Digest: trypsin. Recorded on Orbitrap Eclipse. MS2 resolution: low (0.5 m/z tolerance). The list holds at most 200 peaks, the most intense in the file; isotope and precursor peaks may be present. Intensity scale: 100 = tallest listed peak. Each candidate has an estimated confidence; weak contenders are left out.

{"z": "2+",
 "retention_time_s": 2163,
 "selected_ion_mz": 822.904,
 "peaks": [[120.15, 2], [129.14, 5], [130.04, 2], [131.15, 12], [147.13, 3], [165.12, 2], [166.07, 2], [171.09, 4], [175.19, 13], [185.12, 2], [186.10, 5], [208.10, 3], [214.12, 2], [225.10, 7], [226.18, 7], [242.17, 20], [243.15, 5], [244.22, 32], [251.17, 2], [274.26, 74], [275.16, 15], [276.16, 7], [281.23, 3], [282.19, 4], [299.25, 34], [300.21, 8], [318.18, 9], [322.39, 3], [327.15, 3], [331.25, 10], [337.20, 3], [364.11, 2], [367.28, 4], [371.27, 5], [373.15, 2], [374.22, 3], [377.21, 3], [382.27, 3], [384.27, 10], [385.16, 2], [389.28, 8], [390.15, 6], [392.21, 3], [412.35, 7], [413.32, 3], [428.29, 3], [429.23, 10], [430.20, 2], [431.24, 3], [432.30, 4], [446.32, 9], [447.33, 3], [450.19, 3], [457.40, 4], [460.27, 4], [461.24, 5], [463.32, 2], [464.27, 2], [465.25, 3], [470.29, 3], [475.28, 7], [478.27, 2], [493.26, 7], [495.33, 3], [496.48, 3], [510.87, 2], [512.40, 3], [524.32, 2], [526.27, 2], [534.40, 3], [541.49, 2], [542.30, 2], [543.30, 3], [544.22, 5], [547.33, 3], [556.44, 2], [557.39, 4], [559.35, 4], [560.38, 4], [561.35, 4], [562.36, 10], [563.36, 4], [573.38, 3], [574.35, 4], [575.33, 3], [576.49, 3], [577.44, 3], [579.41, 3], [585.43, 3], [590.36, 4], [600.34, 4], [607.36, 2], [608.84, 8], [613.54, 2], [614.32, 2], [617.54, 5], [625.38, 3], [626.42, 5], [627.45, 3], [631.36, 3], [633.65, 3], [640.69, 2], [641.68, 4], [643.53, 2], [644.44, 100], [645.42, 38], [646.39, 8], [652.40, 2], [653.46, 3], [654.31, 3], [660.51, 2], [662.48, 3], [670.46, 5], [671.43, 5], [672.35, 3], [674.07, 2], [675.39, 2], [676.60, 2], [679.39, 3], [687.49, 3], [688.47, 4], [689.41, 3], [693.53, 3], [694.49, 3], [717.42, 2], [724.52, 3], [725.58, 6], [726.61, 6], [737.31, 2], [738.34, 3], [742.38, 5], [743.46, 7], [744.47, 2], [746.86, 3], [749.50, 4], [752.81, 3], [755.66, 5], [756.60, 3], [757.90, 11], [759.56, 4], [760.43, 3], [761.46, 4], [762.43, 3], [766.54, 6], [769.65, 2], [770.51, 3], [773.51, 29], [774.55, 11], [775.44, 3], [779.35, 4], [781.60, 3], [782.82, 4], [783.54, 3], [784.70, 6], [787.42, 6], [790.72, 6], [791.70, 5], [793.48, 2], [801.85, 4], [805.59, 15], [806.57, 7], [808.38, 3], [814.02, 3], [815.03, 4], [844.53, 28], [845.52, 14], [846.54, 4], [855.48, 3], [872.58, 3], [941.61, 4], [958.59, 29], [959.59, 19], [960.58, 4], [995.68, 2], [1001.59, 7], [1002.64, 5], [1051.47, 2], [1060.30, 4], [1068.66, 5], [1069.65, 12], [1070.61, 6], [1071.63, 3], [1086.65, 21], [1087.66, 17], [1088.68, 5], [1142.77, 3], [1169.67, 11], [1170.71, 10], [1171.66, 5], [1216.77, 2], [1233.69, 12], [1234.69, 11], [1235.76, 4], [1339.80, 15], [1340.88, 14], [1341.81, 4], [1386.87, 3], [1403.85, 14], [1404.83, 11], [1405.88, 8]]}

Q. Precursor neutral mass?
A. 1643.793 Da, the result of (m/z minus 1.00728) times 2.

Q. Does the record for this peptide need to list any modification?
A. Yes, the following: oxidation on M5.

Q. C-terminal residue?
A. Arginine, R.

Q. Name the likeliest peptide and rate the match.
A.
1. IQGLM[+15.9949]QNAEPSADVR: 99%

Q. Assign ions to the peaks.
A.
* 175.19 = y1
* 274.26 = y2
* 389.28 = y3
* 460.27 = y4
* 547.33 = y5
* 644.44 = y6
* 773.51 = y7
* 844.53 = y8
* 958.59 = y9
* 1086.65 = y10
* 1233.69 = y11
* 1403.85 = y13
* 242.17 = b2
* 299.25 = b3
* 412.35 = b4
* 559.35 = b5
* 687.49 = b6
* 872.58 = b8
* 1001.59 = b9
* 371.27 = y3-H2O
* 626.42 = y6-H2O
* 1069.65 = y10-NH3
* 281.23 = b3-H2O
* 670.46 = b6-NH3
* 855.48 = b8-NH3
* 384.27 = a4
* 645.42 = y6 isotope
* 774.55 = y7 isotope
* 845.52 = y8 isotope
* 959.59 = y9 isotope
* 1002.64 = b9 isotope
* 1087.66 = y10 isotope
* 1234.69 = y11 isotope
* 1404.83 = y13 isotope

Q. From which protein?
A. Uncharacterized protein (TGME49_243930, S8F712), residues 353 to 367.

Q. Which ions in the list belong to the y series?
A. y1, y2, y3, y4, y5, y6, y7, y8, y9, y10, y11 and y13.

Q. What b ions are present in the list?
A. b2, b3, b4, b5, b6, b8 and b9.